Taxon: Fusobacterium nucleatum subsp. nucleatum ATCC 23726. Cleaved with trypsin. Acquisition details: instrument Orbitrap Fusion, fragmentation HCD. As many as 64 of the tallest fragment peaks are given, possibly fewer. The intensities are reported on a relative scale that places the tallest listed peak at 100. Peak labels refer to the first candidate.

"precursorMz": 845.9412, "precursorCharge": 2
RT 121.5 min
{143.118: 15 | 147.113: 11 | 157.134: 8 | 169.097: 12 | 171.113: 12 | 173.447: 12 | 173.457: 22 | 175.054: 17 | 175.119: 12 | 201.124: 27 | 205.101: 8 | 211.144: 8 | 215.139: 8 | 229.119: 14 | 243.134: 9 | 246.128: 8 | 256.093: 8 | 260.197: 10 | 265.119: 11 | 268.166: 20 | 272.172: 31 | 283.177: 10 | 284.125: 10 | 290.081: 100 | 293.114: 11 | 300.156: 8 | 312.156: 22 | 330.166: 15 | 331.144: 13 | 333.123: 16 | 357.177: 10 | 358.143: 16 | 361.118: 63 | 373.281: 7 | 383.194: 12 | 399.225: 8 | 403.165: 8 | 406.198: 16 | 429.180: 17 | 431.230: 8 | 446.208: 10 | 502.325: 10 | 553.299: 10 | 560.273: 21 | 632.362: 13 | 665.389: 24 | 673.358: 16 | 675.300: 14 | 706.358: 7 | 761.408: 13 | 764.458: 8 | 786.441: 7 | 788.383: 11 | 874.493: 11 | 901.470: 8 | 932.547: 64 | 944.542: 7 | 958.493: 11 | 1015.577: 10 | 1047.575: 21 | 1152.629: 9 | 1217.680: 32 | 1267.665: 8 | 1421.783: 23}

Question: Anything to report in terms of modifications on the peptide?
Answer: No, there is none to report.

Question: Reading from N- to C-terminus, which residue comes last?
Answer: Lysine, K.

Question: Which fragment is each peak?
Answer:
290.081 b3
932.547 y8
361.118 b4
1217.680 y11
665.389 y5
1047.575 y9
560.273 int(PAVYE)
268.166 int(PAV)
175.054 b2
673.358 int(PAVYEL)
333.123 a4
406.198 int(YEL)
383.194 int(GLDP)
147.113 y1
284.125 int(DPA)
260.197 y2
502.325 y4
357.177 int(DALG)
300.156 int(DAL)
399.225 int(LGLD)
403.165 int(CDAL)
431.230 int(PAVY)
764.458 y6
373.281 y3

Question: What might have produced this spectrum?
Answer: ACDALGLDPAVYELLK (prob. 99%)

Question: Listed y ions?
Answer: y1, y2, y3, y4, y5, y6, y8, y9 and y11.

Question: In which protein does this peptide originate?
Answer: Glutamate dehydrogenase (gluD, D5RE87), residues 19 to 34.